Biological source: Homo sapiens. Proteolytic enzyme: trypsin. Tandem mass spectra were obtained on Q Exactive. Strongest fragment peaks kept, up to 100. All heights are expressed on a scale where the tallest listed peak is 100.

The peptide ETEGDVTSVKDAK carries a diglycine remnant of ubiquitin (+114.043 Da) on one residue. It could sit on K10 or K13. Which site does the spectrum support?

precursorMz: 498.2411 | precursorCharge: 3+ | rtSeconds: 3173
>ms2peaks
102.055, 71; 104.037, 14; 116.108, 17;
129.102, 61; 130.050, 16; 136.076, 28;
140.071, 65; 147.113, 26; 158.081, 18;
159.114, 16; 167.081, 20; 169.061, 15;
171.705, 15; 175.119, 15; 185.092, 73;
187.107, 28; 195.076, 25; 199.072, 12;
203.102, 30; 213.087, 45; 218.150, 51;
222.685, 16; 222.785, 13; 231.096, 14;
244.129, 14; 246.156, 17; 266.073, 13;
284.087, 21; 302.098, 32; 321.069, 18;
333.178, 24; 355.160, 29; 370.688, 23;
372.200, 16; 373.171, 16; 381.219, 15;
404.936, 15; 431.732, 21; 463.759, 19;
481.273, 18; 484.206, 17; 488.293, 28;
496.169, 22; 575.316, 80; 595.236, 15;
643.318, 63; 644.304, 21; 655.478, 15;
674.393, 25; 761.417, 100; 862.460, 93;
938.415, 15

Judged by y_1 at 147.113, y_2 at 218.150 and y_3 at 333.178, the fit is to K10 and not to K13. K10 is the site: ETEGDVTSVK[GG]DAK.

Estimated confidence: very strong
Annotated peaks: 102.06 -> a_1, 129.10 -> y_1-H2O, 147.11 -> y_1, 159.11 -> int(SV-CO), 187.11 -> int(SV), 203.10 -> a_2, 213.09 -> b_2-H2O, 218.15 -> y_2, 231.10 -> b_2, 284.09 -> int(EGD-H2O), 302.10 -> int(EGD), 333.18 -> y_3, 372.20 -> y_6-H2O²⁺, 373.17 -> int(GDVT), 431.73 -> y_7²⁺, 481.27 -> y_8²⁺, 575.32 -> y_4, 674.39 -> y_5, 761.42 -> y_6, 862.46 -> y_7